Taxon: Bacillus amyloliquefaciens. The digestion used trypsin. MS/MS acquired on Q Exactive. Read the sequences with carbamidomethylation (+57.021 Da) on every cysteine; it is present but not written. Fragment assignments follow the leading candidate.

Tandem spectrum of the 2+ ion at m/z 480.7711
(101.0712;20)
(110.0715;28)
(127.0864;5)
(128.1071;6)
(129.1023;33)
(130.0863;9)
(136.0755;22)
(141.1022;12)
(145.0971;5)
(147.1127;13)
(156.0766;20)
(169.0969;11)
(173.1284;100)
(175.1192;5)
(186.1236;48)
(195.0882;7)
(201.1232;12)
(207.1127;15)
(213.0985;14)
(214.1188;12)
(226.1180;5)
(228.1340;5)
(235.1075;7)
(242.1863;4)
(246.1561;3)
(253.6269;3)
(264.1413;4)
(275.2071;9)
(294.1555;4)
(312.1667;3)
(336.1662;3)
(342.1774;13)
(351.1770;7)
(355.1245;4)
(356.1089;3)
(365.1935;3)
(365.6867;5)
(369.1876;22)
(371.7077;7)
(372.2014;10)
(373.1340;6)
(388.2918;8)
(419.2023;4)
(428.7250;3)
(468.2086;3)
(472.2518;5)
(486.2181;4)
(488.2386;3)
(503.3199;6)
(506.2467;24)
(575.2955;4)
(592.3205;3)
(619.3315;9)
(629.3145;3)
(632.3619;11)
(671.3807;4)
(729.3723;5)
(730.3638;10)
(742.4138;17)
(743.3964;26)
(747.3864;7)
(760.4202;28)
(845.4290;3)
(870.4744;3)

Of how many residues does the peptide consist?
Peptide length = 8 residues.

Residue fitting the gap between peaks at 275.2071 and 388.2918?
The residue mass of leucine or isoleucine (L/I) is 113.0841, which matches the gap of 113.0847.

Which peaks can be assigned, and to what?
y1 +K = 147.1127, y2 +K = 275.2071, y3 +L = 388.2918, y4 +D = 503.3199, y5 +E = 632.3619, y6 +Q = 760.4202, b2 +SI = 201.1232, y1-H2O = 129.1023, y1-NH3 = 130.0863, y6-H2O = 742.4138, y6-NH3 = 743.3964, y6-H2O++ = 371.7077, y6-NH3++ = 372.2014, a2 = 173.1284, internal QED-H2O = 355.1245, internal QED = 373.1340, internal IQED = 486.2181, imm Q = 101.0712

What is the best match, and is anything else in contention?
SIQEDLKK (almost certain, 99%)

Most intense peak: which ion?
Ion: a2. m/z: 173.1284. Corresponds to the first 2 residues (SI), charge 1+, minus CO.

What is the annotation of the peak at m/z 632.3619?
Peak m/z 632.3619 -> y5: the last 5 residues (EDLKK), charge 1+.

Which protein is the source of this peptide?
Polyisoprenyl-teichoic acid--peptidoglycan teichoic acid transferase TagU (tagU, A0AAP7N775), residues 44 to 51.

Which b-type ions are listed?
b2.